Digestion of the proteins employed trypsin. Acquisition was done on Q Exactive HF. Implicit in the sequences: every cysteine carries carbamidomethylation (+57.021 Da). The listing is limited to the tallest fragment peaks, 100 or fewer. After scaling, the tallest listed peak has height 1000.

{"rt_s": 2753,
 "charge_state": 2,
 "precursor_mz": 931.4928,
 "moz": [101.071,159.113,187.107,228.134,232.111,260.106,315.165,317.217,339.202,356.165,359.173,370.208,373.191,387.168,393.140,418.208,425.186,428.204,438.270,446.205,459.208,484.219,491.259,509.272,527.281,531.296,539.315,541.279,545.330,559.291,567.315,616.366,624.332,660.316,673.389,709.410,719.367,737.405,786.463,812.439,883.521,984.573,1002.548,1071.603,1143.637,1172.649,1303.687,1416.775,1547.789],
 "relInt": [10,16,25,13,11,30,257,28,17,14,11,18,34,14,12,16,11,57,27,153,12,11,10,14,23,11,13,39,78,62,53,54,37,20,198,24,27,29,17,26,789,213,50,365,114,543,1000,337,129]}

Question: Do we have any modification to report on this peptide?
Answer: No, none to report.

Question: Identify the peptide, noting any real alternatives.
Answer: SVQMIMTSTPIGAVEGLK
Conf.: firm, 99%

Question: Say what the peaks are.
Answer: y3+ (317.217) | y5+ (545.330) | y6+ (616.366) | y7+ (673.389) | y8+ (786.463) | y9+ (883.521) | y10+ (984.573) | y11+ (1071.603) | y12+ (1172.649) | y13+ (1303.687) | y14+ (1416.775) | b2+ (187.107) | b3+ (315.165) | b4+ (446.205) | b5+ (559.291) | b5-H2O+ (541.279) | a2+ (159.113) | a4+ (418.208) | a5+ (531.296) | int. VQ (228.134) | int. QM-CO (232.111) | int. QM (260.106) | int. PIGA (339.202) | int. VQM (359.173) | int. QMI (373.191) | int. PIGAV (438.270) | int. PIGAVE (567.315) | Q immonium (101.071)

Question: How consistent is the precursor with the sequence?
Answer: Calculated m/z: 931.4917; error: +1.1 ppm.